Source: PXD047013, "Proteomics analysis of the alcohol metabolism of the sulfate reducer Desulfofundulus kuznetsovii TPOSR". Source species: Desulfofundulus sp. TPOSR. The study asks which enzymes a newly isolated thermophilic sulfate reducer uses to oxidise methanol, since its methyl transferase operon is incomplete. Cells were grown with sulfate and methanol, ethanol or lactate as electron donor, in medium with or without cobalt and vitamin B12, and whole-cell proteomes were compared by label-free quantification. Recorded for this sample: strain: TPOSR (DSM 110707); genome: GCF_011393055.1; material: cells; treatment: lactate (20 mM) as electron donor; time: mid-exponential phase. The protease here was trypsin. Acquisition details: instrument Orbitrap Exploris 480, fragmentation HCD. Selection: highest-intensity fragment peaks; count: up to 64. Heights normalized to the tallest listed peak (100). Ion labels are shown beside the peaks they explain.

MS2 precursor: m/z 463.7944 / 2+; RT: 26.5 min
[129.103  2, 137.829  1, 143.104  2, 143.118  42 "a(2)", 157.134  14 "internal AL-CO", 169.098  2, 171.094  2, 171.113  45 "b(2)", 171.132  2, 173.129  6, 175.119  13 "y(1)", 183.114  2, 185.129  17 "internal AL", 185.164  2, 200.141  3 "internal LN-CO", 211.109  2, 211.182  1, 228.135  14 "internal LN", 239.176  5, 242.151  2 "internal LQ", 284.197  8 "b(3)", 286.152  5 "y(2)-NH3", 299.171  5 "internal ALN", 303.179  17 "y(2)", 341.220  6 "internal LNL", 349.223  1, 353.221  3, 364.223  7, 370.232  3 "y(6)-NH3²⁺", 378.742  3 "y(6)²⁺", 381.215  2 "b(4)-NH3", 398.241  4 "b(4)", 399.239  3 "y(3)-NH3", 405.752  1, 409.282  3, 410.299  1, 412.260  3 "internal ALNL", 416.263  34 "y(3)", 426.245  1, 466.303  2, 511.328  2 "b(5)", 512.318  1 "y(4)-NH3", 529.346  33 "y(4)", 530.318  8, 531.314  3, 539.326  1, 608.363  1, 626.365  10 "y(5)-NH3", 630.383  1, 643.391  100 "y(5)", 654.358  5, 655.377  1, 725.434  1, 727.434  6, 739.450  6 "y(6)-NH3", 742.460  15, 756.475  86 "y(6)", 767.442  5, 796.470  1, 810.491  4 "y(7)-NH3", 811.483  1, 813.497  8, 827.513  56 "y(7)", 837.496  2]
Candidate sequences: {"VALNLLQR": "99%"}
Modifications: none
Order not fixed by the main ion series: none